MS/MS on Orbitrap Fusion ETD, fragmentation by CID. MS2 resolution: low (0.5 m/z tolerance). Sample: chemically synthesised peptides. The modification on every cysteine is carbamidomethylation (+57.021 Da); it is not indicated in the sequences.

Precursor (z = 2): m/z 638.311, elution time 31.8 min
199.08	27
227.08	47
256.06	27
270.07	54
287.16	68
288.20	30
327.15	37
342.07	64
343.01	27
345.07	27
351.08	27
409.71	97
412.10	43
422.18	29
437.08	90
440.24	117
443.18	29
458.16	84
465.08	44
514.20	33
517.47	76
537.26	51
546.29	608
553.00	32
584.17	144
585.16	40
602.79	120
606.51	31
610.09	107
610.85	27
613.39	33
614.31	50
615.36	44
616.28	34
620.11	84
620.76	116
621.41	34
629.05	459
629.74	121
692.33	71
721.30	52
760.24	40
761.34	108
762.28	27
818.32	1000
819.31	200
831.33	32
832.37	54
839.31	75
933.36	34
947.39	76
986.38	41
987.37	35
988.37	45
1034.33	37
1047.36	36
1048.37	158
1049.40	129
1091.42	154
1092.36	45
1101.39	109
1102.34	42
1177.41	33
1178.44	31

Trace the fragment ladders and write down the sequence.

Precursor neutral mass is 1274.607 Da (m/z 638.311, charge state 2+).

With water plus a proton (19.018) as the starting point, the y ladder from the C-terminus reads:
y? 437.08: +418.06 = an unassigned stretch
y? 584.17: +147.09 = F
y? 721.30: +137.13 = H
y? 818.32: +97.02 = P
y? 947.39: +129.07 = E
y? 1034.33: +86.94 = S
y? 1091.42: +57.09 = G
MH+ exceeds the last y ion by 184.19, corresponding to perhaps A + L/I, or P + S (order unknown)

b series | from N-terminus | start H+ (1.007):
b? 458.16: +457.15 = an unassigned stretch
b? 692.33: +234.17 = perhaps A + Y, or F + S, or H + P, or M(+15.99) + S (order unknown)
b? 839.31: +146.98 = F
b? 986.38: +147.07 = F
b? 1101.39: +115.01 = D
Beyond the last b ion, up to the whole peptide (MH+, less water): 156.21 = R

Reading, N- to C-terminus: {184.19}GSEPHFFDR (unresolved stretches are given as masses).

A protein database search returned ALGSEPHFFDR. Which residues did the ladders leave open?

184.19: AL, 184.121 by calculation
Total: 1274.604 Da calculated, 1274.607 Da from the precursor.

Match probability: 0.99
Assignments: 409.71 [y6++]; 437.08 [y3]; 440.24 [b5-H2O]; 458.16 [b5]; 546.29 [y9++]; 584.17 [y4]; 585.16 [y4 isotope]; 602.79 [y10++]; 629.05 [precursor-H2O++]; 692.33 [b7]; 721.30 [y5]; 818.32 [y6]; 819.31 [y6 isotope]; 839.31 [b8]; 947.39 [y7]; 986.38 [b9]; 1034.33 [y8]; 1091.42 [y9]; 1092.36 [y9 isotope]; 1101.39 [b10]; 1102.34 [b10 isotope]